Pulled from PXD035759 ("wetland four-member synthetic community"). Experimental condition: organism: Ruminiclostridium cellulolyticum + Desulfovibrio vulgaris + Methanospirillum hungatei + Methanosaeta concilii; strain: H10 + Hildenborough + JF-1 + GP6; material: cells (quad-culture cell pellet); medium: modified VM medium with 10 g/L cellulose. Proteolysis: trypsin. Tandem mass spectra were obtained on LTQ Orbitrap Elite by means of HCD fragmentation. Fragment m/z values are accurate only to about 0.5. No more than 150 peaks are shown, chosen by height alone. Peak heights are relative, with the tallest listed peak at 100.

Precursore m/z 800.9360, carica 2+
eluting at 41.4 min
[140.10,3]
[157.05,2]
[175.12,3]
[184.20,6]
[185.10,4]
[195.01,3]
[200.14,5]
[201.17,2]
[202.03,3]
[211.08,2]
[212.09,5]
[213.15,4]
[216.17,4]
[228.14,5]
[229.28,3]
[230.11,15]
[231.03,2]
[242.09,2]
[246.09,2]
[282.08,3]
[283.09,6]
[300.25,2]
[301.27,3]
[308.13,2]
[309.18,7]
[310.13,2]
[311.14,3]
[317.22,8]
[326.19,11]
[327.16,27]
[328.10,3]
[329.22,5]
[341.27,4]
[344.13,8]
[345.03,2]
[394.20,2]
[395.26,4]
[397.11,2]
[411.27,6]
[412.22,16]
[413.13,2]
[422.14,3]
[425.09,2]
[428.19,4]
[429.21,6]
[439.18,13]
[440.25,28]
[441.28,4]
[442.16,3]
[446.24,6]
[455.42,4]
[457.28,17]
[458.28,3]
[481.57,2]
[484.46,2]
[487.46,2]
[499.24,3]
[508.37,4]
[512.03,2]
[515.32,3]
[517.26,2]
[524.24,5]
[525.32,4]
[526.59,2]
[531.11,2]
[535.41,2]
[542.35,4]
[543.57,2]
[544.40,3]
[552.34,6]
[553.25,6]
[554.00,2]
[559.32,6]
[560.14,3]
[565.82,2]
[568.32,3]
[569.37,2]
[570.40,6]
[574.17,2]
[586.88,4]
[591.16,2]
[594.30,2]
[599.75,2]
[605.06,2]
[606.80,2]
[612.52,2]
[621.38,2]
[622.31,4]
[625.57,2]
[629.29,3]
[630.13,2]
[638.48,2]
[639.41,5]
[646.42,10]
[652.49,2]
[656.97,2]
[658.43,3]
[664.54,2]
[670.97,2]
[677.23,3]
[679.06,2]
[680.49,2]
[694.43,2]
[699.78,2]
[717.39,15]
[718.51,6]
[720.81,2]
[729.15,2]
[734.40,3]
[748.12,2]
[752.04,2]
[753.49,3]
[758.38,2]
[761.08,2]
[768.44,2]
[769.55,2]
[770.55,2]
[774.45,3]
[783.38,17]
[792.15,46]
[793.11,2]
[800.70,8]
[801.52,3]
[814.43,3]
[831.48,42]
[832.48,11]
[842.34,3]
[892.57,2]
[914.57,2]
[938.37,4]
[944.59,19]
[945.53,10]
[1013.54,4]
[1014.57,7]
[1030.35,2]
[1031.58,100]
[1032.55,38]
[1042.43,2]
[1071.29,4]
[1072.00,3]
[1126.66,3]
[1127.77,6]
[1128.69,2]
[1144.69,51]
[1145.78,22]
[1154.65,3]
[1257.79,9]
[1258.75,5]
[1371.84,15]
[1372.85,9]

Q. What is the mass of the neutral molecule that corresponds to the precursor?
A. 1599.857 Da, i.e. (m/z − 1.00728) × 2.

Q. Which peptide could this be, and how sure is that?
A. QTNLLSLNASIEAAR
Reliability: 0.99
Not ruled out: none

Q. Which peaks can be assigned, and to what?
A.
- y1 +R, 175.12
- y3 +AA, 317.22
- y4 +E, 446.24
- y5 +I, 559.32
- y6 +S, 646.42
- y7 +A, 717.39
- y8 +N, 831.48
- y9 +L, 944.59
- y10 +S, 1031.58
- y11 +L, 1144.69
- y12 +L, 1257.79
- y13 +N, 1371.84
- b2 +QT, 230.11
- b3 +N, 344.13
- b4 +L, 457.28
- b5 +L, 570.40
- y2-18, 228.14
- y3-17, 300.25
- y8-17, 814.43
- y10-18, 1013.54
- y11-18, 1126.66
- b2-18, 212.09
- b3-18, 326.19
- b3-17, 327.16
- b4-18, 439.18
- b4-17, 440.25
- b5-18, 552.34
- b5-17, 553.25
- b6-18, 639.41
- b7-17, 753.49
- precursor-18^2, 792.15
- b4-17 isotope, 441.28
- b4 isotope, 458.28
- y5 isotope, 560.14
- y7 isotope, 718.51
- y8 isotope, 832.48
- y9 isotope, 945.53
- y10 isotope, 1032.55
- y11 isotope, 1145.78
- y12 isotope, 1258.75
- y13 isotope, 1372.85

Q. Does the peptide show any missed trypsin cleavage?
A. The peptide contains none.

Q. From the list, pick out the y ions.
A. y1, y3, y4, y5, y6, y7, y8, y9, y10, y11, y12 and y13.

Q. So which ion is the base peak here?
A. The ion at m/z 1031.58 is y10, corresponding to the last 10 residues (SLNASIEAAR), charge 1+.